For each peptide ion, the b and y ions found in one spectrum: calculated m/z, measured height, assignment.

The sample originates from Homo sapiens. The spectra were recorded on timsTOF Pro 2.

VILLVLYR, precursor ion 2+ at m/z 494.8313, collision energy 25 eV
213.160, 65 (b2) / 326.244, 362 (b3) / 338.182, 531 (y2) / 439.328, 323 (b4) / 451.266, 461 (y3) / 550.335, 542 (y4) / 663.419, 413 (y5) / 776.503, 1000 (y6)
889.587, 317 (y7)

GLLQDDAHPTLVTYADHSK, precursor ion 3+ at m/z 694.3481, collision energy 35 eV
284.197, 286 (b3) / 371.204, 243 (y3) / 486.231, 155 (y4) / 527.282, 513 (b5) / 557.268, 349 (y5) / 616.320, 661 (y11++) / 684.849, 500 (y12++) / 720.331, 388 (y6)
720.367, 549 (y13++) / 777.881, 375 (y14++) / 821.379, 224 (y7) / 835.394, 316 (y15++) / 850.405, 326 (b8) / 899.424, 1000 (y16++) / 920.447, 319 (y8) / 947.458, 418 (b9)
955.966, 316 (y17++) / 1033.531, 260 (y9) / 1048.506, 247 (b10) / 1134.579, 359 (y10) / 1231.632, 273 (y11)

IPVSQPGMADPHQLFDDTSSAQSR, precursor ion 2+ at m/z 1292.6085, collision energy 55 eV
525.303, 336 (b5) / 635.311, 369 (y6) / 679.377, 355 (b7) / 736.358, 1000 (y7) / 810.418, 206 (b8) / 966.412, 98 (y9) / 996.482, 416 (b10) / 1354.623, 271 (y12)
1471.736, 294 (b14)

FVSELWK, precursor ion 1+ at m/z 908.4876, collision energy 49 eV
333.192, 863 (y2) / 334.176, 678 (b3) / 463.219, 891 (b4) / 575.319, 1000 (y4) / 576.303, 521 (b5) / 662.351, 712 (y5) / 761.419, 651 (y6) / 762.382, 932 (b6)

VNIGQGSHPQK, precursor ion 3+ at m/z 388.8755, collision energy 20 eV
214.119, 355 (b2) / 327.172, 546 (y6++) / 372.224, 253 (y3) / 419.712, 876 (y8++) / 476.254, 549 (y9++) / 509.283, 302 (y4) / 509.757, 457 (b10++) / 533.275, 1000 (y10++)
653.337, 321 (y6) / 781.395, 235 (y7) / 838.417, 182 (y8)

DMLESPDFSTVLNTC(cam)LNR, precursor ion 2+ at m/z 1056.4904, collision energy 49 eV
247.075, 249 (b2) / 289.162, 308 (y2) / 360.159, 483 (b3) / 402.246, 247 (y3) / 489.201, 389 (b4) / 562.277, 448 (y4) / 576.233, 534 (b5) / 663.324, 389 (y5)
673.286, 231 (b6) / 777.367, 1000 (y6) / 788.313, 220 (b7) / 890.451, 518 (y7) / 935.382, 118 (b8) / 989.520, 220 (y8) / 1022.414, 32 (b9) / 1090.567, 83 (y9)
1177.599, 94 (y10) / 1222.530, 225 (b11) / 1324.668, 236 (y11) / 1335.614, 169 (b12) / 1439.695, 89 (y12) / 1536.748, 131 (y13) / 1550.704, 91 (b14) / 1623.780, 129 (y14)

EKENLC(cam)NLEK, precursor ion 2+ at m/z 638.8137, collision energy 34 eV
258.145, 555 (b2) / 387.187, 381 (b3) / 389.239, 1000 (y3) / 614.314, 897 (b5) / 663.313, 761 (y5) / 774.345, 445 (b6) / 776.397, 529 (y6) / 890.440, 839 (y7)
1001.472, 406 (b8) / 1019.483, 471 (y8)